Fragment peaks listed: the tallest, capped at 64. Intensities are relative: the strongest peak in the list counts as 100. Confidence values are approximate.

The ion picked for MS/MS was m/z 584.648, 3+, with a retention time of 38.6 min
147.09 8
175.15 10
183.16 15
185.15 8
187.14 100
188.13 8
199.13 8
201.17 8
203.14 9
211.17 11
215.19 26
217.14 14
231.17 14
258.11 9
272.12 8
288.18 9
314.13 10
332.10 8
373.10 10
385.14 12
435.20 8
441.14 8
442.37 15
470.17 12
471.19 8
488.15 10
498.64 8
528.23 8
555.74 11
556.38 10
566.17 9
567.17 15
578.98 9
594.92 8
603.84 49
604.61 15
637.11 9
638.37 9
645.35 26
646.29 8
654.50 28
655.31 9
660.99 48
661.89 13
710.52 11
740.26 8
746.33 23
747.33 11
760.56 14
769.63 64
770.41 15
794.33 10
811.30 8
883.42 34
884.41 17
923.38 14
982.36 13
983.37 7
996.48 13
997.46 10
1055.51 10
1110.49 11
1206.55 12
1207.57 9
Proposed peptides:
- TLTETPLLHTAQEAAR [secure]
Modifications: none
Calculated mass: 1750.9214 Da
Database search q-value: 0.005
Species: Homo sapiens
Precursor neutral mass: 1750.922 Da
Termini: one end was not made by the enzyme
Residues the ladder does not order: T1-L2, T3-E4, A11-A15
Annotated peaks: 175.15 -> y1; 187.14 -> a2; 215.19 -> b2; 288.18 -> a3; 435.20 -> b8²⁺; 442.37 -> y8²⁺; 498.64 -> y9²⁺; 528.23 -> b5-H2O; 555.74 -> y10²⁺; 594.92 -> y11-H2O²⁺; 603.84 -> y11²⁺; 645.35 -> y6; 646.29 -> y6 M+1; 654.50 -> y12²⁺; 746.33 -> y7; 747.33 -> y7 M+1; 760.56 -> y14-H2O²⁺; 769.63 -> y14²⁺; 883.42 -> y8; 884.41 -> y8 M+1; 996.48 -> y9; 997.46 -> y9 M+1; 1206.55 -> y11; 1207.57 -> y11 M+1

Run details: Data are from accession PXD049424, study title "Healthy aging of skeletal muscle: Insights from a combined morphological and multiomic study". The sample was taken from Homo sapiens. Sample conditions: material: skeletal muscle biopsy; clinical group: healthy (no neuromuscular disorder); extract: whole tissue protein lysate, tryptic digest. For digestion, trypsin was used. Instrument: Orbitrap Fusion Lumos, HCD. Fragments were measured at unit resolution, so match them within 0.5 m/z.